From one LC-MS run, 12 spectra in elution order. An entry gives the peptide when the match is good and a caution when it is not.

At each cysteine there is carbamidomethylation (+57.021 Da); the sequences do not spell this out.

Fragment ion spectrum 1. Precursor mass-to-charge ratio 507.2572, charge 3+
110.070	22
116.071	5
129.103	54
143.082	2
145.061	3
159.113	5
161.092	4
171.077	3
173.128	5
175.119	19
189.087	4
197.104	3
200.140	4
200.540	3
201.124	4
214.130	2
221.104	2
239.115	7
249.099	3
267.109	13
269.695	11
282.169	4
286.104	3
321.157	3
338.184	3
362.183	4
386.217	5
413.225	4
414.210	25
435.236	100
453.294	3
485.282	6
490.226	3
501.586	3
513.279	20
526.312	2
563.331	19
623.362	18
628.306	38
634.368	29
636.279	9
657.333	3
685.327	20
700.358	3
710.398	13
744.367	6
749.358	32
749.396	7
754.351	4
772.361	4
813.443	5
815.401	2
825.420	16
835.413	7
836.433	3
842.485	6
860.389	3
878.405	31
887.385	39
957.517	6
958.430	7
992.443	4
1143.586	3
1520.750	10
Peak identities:
- y1 +R, 175.12
- y2 +Y, 338.18
- y3 +P, 435.24
- y4 +K, 563.33
- y4(2+), 282.17
- y5 +A, 634.37
- b2 +GR, 214.13
- b4 +AE, 414.21
- b5 +V, 513.28
- b6 +N(deam), 628.31
- b7 +G, 685.33
- b8 +S, 772.36
- y2-NH3, 321.16
- b2-NH3, 197.10
- b8-H2O, 754.35
- a4, 386.22
- a5, 485.28
- a7, 657.33
- a8, 744.37
- p-NH3(3+), 501.59
- int GS, 145.06
- int AK, 200.14
Matches:
1) GRAEVN(deam)GSNAKPYR: firm, 99%
Modified residues: deamidation on N6
Cleavages seen: 11 of 13
Protein: Large ribosomal subunit protein uL4 (rplD, A0A0B7H216)

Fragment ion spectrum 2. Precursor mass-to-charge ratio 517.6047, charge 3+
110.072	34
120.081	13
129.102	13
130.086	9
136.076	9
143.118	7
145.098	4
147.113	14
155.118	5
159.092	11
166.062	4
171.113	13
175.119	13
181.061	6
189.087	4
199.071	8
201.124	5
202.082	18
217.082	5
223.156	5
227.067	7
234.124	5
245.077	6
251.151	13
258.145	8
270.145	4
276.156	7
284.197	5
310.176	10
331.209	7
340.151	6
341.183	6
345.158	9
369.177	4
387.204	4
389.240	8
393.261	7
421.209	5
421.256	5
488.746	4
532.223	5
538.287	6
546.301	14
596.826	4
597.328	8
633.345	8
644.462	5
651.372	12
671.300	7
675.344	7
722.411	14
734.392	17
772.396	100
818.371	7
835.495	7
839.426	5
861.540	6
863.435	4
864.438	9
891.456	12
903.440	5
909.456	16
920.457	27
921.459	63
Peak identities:
- y1 +R, 175.12
- y5, 546.30
- y6 +E, 675.34
- y7 +P, 772.40
- y8 +H, 909.46
- y11(2+) +GLL, 596.83
- b2 +ED, 245.08
- y3-NH3, 387.20
- b2-H2O, 227.07
- b3-H2O, 340.15
- a2, 217.08
- int LGL, 284.20
- int PEAA, 369.18
- int GLLH, 421.26
- immonium H, 110.07
- y11(2+) M+1, 597.33
Matches:
1) EDLGLLHPEAATQR selected as M+1: firm, 99%
Modified residues: none
Cleavages seen: 7 of 13
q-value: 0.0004
Protein: ABC transporter substrate-binding protein (FUT82_16130, A0A0B7GUW2)

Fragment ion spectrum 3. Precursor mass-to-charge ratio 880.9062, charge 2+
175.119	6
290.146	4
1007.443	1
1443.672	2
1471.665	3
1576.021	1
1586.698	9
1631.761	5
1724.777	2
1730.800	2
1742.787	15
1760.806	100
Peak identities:
- y1 +R, 175.12
- y2 +D, 290.15
- b14, 1471.67
- b15 +D, 1586.70
- y9-NH3, 1007.44
- a14, 1443.67
- p, 1760.81
Matches:
1) ELSVQSANGIYSAEDR with a sodium ion in place of a proton (+21.982 Da); the site is not settled: tentative, 40%
2) TFRSSNPTAFM(ox)SQDR: speculative, 20%
3) another sequence or form: tentative, 40%

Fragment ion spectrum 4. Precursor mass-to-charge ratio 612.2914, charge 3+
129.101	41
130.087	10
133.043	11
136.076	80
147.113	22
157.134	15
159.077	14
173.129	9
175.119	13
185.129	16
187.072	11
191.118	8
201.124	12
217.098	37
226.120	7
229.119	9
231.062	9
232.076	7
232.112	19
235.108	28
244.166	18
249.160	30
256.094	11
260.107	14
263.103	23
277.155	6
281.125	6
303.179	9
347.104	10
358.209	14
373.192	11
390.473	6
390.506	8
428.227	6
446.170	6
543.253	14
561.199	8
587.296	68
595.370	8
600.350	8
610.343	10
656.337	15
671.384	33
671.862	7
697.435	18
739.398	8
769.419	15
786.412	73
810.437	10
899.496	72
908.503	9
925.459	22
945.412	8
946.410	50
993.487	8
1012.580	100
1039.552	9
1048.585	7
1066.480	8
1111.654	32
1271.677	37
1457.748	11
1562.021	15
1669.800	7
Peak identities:
- y1 +K, 147.11
- y2 +P, 244.17
- y3 +N, 358.21
- y5 +NK, 600.35
- y6 +A, 671.38
- y7 +D, 786.41
- y8 +I, 899.50
- y9 +L, 1012.58
- y10 +V, 1111.65
- y11 +C, 1271.68
- y12(2+) +A, 671.86
- y13 +N(deam), 1457.75
- b2 +FD, 263.10
- y1-H2O, 129.10
- y1-NH3, 130.09
- y15-H2O, 1669.80
- a2, 235.11
- int N(deam)AC, 347.10
- int CVL, 373.19
- int ANKN, 428.23
- int N(deam)ACV, 446.17
- immonium C(cam), 133.04
Matches:
1) FDDN(deam)ACVLIDANKNPK: good, 95%
Modified residues: deamidation on N4
Cleavages seen: 13 of 15
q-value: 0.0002
Protein: Large ribosomal subunit protein uL14 (rplN, A0A0B7H2R9)

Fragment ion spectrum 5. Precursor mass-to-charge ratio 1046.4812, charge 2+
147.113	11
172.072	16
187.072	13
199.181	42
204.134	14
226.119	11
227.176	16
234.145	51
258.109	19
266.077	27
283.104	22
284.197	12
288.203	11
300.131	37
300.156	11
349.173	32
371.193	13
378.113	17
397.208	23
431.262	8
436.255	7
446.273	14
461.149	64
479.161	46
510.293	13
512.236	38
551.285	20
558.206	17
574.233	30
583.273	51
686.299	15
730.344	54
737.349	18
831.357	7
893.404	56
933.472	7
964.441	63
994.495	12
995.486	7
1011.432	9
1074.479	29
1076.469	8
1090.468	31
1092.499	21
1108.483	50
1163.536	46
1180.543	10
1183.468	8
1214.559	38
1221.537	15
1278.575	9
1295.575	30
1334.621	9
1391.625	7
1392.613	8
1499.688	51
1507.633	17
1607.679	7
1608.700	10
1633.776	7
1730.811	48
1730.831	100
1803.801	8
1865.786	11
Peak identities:
- y1 +K, 147.11
- y2 +S, 234.15
- y3 +D, 349.17
- y4 +Y, 512.24
- y5 +A, 583.27
- y6 +F, 730.34
- y7 +Y, 893.40
- y8 +A, 964.44
- y9 +Q, 1092.50
- y10 +A, 1163.54
- y11 +N(deam), 1278.58
- y12 +N, 1392.61
- y13 +D, 1507.63
- y14 +T, 1608.70
- y17 +GEA, 1865.79
- b2 +II, 227.18
- b3 +G, 284.20
- y9-H2O, 1074.48
- y15-H2O(2+), 831.36
- a2, 199.18
- int GEA, 258.11
- int IGE, 300.16
- int IGEA, 371.19
Matches:
1) IIGEATDNN(deam)AQAYFAYDSK: good, 85%
2) IIGEATDN(deam)NAQAYFAYDSK: speculative, 15%
Modified residues: deamidation on N9
Cleavages seen: 16 of 18
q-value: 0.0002

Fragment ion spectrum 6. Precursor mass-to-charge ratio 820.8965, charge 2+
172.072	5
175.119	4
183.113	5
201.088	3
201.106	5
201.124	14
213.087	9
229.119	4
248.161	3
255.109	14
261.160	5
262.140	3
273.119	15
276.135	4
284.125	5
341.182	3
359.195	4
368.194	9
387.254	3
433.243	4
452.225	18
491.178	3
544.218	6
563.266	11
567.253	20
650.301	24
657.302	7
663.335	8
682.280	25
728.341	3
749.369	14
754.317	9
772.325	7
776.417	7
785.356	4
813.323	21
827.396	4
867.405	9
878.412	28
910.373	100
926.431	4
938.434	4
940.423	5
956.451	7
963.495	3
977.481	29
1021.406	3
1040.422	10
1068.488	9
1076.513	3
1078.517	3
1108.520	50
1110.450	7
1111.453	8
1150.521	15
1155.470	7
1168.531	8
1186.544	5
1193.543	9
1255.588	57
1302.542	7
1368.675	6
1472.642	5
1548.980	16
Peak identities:
- y2 +TK, 248.16
- y5 +GEE, 563.27
- y6 +S, 650.30
- y7 +V, 749.37
- y8 +E, 878.41
- y9 +V, 977.48
- y10 +M, 1108.52
- y11 +F, 1255.59
- y12 +L, 1368.68
- b2 +GN, 172.07
- b3 +T, 273.12
- b10, 1078.52
- y3-H2O, 359.20
- b3-H2O, 255.11
- b4-H2O, 368.19
Matches:
1) GNTLFMVEVSGEETK: firm, 99%
Modified residues: none
Cleavages seen: 10 of 14
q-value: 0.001

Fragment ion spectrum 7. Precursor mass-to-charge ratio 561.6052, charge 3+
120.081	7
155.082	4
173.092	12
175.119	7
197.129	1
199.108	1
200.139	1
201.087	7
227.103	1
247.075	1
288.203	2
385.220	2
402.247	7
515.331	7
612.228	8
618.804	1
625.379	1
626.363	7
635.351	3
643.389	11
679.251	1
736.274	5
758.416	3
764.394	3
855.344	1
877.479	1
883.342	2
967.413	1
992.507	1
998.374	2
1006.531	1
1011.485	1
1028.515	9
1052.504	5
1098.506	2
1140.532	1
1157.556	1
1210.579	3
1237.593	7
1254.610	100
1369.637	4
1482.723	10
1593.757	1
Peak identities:
- y1 +R, 175.12
- y2 +I, 288.20
- y3 +N, 402.25
- y4 +L, 515.33
- y5 +Q, 643.39
- y6 +D, 758.42
- y8 +TF, 1006.53
- y9 +E(na), 1157.56
- y10 +P, 1254.61
- y11 +D, 1369.64
- y12 +I, 1482.72
- b2 +AE, 201.09
- y3-NH3, 385.22
- y5-NH3, 626.36
- y9-NH3, 1140.53
- y10-NH3, 1237.59
- y10-H2O(2+), 618.80
- y13-H2O, 1593.76
- a2, 173.09
- int PE(na)TFD, 612.23
- immonium F, 120.08
Matches:
1) AEIDPETFDQLNIR and a sodium ion in place of a proton (+21.982 Da), position not fixed by the fragments: good, 90%

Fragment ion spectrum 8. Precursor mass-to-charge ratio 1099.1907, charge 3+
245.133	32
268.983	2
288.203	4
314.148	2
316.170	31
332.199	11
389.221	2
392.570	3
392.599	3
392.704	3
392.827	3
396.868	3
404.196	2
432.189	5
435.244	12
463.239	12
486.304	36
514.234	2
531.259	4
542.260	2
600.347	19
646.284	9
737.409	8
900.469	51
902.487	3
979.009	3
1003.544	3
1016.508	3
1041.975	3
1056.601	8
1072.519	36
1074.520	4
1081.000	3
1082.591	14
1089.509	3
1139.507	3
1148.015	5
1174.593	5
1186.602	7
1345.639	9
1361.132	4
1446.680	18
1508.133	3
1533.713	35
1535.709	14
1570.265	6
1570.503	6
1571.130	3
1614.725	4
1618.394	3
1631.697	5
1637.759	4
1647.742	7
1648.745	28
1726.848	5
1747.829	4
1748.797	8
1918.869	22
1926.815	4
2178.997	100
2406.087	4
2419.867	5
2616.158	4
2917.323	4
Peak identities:
- y4, 486.30
- y5 +N, 600.35
- y6 +H, 737.41
- y7 +Y, 900.47
- y9 +GD, 1072.52
- y11 +CI, 1345.64
- y12 +T, 1446.68
- y13 +S, 1533.71
- y14 +N(deam), 1648.75
- y15 +V, 1747.83
- y17 +GN, 1918.87
- y19 +PY, 2179.00
- b2 +MI, 245.13
- b3 +A, 316.17
- b4 +F, 463.24
- y14-NH3, 1631.70
- y19-H2O(2+), 1081.00
- a4, 435.24
- int GGAQ, 314.15
- int IAF, 332.20
- int AFIG, 389.22
- int PYGN, 432.19
- int PYGNV, 531.26
- int PYGNVN(deam), 646.28
Matches:
1) MIAFIGGAQIDPYGNVN(deam)STCIGDYHNPITR: firm, 98%
Modified residues: deamidation on N17
Cleavages seen: 15 of 29
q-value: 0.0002
Protein: CoA-transferase subunit beta (gctB, A0A0B7GUQ3)

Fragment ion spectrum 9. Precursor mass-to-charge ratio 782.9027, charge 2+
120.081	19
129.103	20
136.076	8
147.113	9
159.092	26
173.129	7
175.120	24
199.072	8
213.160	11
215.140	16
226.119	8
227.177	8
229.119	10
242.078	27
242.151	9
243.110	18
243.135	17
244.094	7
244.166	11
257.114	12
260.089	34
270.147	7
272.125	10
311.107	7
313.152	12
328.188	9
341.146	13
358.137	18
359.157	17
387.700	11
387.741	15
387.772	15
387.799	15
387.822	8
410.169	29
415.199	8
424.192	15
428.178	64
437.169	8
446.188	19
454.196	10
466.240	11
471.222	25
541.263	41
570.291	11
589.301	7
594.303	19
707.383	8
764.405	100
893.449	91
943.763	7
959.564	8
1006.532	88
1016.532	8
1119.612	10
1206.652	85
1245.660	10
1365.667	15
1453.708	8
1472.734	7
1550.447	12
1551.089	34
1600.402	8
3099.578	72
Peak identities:
- y1 +R, 175.12
- y4 +GAY, 466.24
- y5 +Q, 594.30
- y6 +L, 707.38
- y7 +G, 764.41
- y8 +E, 893.45
- y9 +L, 1006.53
- y10 +L, 1119.61
- y11 +S, 1206.65
- b2 +(carb)-DT, 260.09
- b3 +V, 359.16
- b4 +S, 446.19
- b2-H2O, 242.08
- b3-H2O, 341.15
- b4-H2O, 428.18
- b5-H2O, 541.26
- int LE-CO, 215.14
- int LL, 227.18
- int LQ, 242.15
- int LE, 243.14
- immonium Y, 136.08
Matches:
1) (carb)-DTVSLLEGLQGAYR: good, 85%
2) another sequence or form: speculative, 15%
Modified residues: carbamylation on the N-terminus
Cleavages seen: 10 of 13
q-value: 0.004
Protein: Do family serine endopeptidase (FUT82_02860, A0A0B7GXS8)

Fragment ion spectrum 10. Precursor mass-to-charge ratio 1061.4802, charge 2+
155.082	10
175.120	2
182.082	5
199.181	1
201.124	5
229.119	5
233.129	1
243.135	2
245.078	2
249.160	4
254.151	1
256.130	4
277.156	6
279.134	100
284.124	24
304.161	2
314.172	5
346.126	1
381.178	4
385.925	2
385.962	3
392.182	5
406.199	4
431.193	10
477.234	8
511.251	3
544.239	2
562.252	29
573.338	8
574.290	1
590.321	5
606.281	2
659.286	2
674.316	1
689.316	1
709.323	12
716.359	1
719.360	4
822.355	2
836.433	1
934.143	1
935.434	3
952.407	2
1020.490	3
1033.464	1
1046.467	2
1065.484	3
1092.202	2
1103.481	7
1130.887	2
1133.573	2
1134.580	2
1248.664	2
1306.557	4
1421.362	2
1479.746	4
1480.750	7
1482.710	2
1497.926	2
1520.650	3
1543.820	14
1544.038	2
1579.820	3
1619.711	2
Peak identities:
- y1 +Y, 182.08
- y2 +P, 279.13
- y5 +PGE, 562.25
- y6 +F, 709.32
- b2 +YL, 277.16
- b3 +E, 406.20
- b4 +A, 477.23
- b5 +L, 590.32
- b6 +E, 719.36
- b8 +TD, 935.43
- y5-H2O, 544.24
- b9-H2O, 1046.47
- a2, 249.16
- int PG, 155.08
- int LE, 243.14
- int DE, 245.08
- int PGE, 284.12
- int LEA, 314.17
- int ETD, 346.13
- int PGEP, 381.18
- int FPGE, 431.19
Matches:
1) YLEALETDEYSVFPGEPY: firm, 99%
Modified residues: none
Cleavages seen: 10 of 17
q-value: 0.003
Protein: Helix-turn-helix domain-containing protein (FUT82_16235, A0A0B7H1F1)

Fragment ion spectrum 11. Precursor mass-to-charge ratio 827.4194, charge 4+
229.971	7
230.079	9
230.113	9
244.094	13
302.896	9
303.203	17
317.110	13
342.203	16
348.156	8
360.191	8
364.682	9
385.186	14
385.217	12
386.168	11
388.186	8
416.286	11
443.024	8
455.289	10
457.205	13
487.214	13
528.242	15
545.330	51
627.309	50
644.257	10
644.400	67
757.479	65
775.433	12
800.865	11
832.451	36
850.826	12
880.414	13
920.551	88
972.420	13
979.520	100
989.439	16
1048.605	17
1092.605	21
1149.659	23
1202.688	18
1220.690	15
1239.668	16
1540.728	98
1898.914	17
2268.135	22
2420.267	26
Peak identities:
- y3 +VGK, 303.20
- y4 +L, 416.29
- y5 +E, 545.33
- y6 +V, 644.40
- y7 +L, 757.48
- y8 +Y, 920.55
- y9 +Q, 1048.61
- y10 +T, 1149.66
- y11 +A, 1220.69
- b6, 528.24
- b7 +V, 627.31
- b10 +TCT, 989.44
- y11-H2O, 1202.69
- b10-NH3, 972.42
- int DN, 230.08
- int TQ, 230.11
- int N(deam)GA, 244.09
- int SDN, 317.11
- int LVE, 342.20
- int QGAE, 386.17
- int LVEL, 455.29
- int DNVQ, 457.21
Matches:
1) AVN(deam)GANVTCTIASDNVQGAELATQYLVELVGK: fair, 70%
2) AVNGAN(deam)VTCTIASDNVQGAELATQYLVELVGK: speculative, 10%
3) another sequence or form: speculative, 20%

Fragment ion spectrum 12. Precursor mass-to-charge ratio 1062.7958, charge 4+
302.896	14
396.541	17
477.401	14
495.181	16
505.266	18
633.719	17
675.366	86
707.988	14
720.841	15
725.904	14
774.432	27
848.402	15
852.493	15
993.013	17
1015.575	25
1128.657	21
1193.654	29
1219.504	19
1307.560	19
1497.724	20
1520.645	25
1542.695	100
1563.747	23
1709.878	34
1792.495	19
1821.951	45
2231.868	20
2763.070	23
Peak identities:
- y6, 675.37
- y7 +V, 774.43
- y9 +QL, 1015.58
- y10 +L, 1128.66
- b7, 852.49
- b13(2+), 725.90
- b16 +EEL, 1821.95
- b17(2+) +Y, 993.01
Matches:
1) KEDLPIRPTDTIAEELYTLTENNTNDMLQLVLNSDVK selected as M+2: tentative, 55%
2) another sequence or form: tentative, 45%

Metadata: Sample conditions: organism: Treponema phagedenis; material: cell pellet. The protease used was trypsin. Spectra were acquired on Q Exactive.